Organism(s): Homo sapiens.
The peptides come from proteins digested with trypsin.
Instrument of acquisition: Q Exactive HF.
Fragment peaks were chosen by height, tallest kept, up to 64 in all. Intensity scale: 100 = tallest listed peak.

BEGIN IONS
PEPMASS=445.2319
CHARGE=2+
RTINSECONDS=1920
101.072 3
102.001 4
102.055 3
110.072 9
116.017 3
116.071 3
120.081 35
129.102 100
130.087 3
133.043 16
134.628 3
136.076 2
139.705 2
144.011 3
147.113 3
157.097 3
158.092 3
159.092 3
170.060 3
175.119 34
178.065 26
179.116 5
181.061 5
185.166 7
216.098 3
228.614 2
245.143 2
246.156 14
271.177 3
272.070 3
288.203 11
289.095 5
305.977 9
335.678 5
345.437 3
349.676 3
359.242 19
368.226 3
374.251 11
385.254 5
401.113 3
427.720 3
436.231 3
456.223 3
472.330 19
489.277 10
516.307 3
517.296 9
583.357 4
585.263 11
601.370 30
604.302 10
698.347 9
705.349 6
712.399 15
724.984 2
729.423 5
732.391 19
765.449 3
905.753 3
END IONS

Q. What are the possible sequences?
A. C(cam)QELALR (99%)

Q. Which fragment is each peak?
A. immonium Q (101.072); immonium E (102.055); a1 (133.043); y1-NH3 (158.092); y1 (175.119); y2-NH3 (271.177); b2-NH3 (272.070); y2 (288.203); b2 (289.095); y3 (359.242); b3-NH3 (401.113); precursor-H2O++ (436.231); y4 (472.330); y5-H2O (583.357); y5 (601.370); y6-NH3 (712.399); y6 (729.423)

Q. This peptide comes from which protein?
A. Transcriptional coactivator YAP1 (YAP1, P46937), residues 343 to 349.

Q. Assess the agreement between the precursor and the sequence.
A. Calculated m/z 445.2316 implies an error of +0.6 ppm.

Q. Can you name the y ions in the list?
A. y1, y2, y3, y4, y5 and y6.

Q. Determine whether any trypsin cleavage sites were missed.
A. Zero missed sites.